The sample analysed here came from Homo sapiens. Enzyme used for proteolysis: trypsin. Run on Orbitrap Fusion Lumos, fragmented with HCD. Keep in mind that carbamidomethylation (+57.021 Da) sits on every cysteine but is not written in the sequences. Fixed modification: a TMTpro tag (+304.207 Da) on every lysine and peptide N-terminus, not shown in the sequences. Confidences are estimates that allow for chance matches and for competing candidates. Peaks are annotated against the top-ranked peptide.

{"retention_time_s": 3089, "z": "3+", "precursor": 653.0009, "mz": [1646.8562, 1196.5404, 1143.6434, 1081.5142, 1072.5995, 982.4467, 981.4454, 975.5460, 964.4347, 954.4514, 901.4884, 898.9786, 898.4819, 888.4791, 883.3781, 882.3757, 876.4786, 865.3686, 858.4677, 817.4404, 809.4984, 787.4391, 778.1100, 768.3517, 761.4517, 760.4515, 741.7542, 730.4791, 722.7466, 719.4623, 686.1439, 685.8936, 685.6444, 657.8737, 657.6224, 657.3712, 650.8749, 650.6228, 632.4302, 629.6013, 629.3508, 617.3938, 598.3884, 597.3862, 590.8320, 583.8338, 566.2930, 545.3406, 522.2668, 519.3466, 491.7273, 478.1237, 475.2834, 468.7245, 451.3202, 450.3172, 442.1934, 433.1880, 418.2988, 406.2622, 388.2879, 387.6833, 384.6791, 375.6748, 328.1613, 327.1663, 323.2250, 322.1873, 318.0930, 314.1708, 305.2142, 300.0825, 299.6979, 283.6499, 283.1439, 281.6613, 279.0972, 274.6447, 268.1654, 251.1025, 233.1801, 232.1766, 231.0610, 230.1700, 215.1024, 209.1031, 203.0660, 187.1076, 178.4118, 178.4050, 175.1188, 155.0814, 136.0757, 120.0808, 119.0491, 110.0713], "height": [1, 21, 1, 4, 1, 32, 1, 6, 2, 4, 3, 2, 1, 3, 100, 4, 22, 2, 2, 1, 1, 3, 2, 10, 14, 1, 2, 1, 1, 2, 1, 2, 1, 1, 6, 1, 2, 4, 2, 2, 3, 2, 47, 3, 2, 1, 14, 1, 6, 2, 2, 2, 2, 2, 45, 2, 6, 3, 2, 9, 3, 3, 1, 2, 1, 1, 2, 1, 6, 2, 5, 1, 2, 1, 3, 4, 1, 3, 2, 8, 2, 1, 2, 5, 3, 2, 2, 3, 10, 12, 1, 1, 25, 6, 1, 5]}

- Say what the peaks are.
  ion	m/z
b5	883.3781
y2	598.3884
y1	451.3202
b6	982.4467
imm(Y)	136.0757
y4	876.4786
b8	1196.5404
y3	761.4517
b2	566.2930
b4	768.3517
b1	406.2622
int(DY-28)	251.1025
imm(F)	120.0808
y5	975.5460
int(SDD)	318.0930
tag ion	305.2142
b7	1081.5142
a6	954.4514
int(DV)	215.1024
int(DV-28)	187.1076
b5-18	865.3686
y2(2+)	299.6979
int(CSDD)	478.1237
y4-18	858.4677
int(DVV)	314.1708
int(SD)	203.0660
b6-18	964.4347
int(DD)	231.0610
int(SDD-18)	300.0825
int(DY)	279.0972

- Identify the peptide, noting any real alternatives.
  TCSDDVVDYFK (99%)

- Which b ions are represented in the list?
  b1, b2, b4, b5, b6, b7 and b8.

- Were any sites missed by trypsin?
  No missed sites.

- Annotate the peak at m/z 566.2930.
  The signal at m/z 566.2930 corresponds to b2, namely the first 2 residues (TC), charge 1+.